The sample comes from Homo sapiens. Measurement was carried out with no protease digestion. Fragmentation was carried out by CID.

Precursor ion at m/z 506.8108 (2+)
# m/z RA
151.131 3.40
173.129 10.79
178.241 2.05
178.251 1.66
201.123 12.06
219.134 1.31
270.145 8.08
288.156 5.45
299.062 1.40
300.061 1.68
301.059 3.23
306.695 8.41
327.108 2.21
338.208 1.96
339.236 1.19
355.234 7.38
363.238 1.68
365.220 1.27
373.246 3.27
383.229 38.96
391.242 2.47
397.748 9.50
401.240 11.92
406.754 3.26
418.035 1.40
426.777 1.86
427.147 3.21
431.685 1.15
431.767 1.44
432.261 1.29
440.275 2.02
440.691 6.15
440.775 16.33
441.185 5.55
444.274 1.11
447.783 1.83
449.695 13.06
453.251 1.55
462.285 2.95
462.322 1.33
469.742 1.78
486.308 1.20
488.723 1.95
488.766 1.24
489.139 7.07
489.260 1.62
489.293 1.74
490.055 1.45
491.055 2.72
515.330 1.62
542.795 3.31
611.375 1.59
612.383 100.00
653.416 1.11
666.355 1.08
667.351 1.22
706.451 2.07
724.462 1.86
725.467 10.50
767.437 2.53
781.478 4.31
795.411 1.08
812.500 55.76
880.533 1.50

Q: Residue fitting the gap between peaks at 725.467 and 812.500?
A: The gap is 87.033, which matches serine (S), residue mass 87.032.

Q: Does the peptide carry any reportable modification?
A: No.

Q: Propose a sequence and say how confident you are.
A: {"SLSLPLINR": "almost certain"}

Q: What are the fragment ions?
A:
- 612.383: y5
- 812.500: y7
- 383.229: b4-H2O
- 201.123: b2
- 401.240: b4
- 173.129: a2
- 725.467: y6
- 397.748: y7-H2O++
- 306.695: y5++
- 270.145: b3-H2O
- 288.156: b3
- 373.246: a4
- 406.754: y7++
- 706.451: b7-H2O
- 724.462: b7
- 363.238: y6++
- 515.330: y4
- 611.375: b6

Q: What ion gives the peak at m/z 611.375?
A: m/z 611.375 is labelled b6, which refers to the first 6 residues (SLSLPL), charge 1+.

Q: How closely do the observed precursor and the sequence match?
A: Calculation gives m/z 506.8111, hence an error of -0.6 ppm.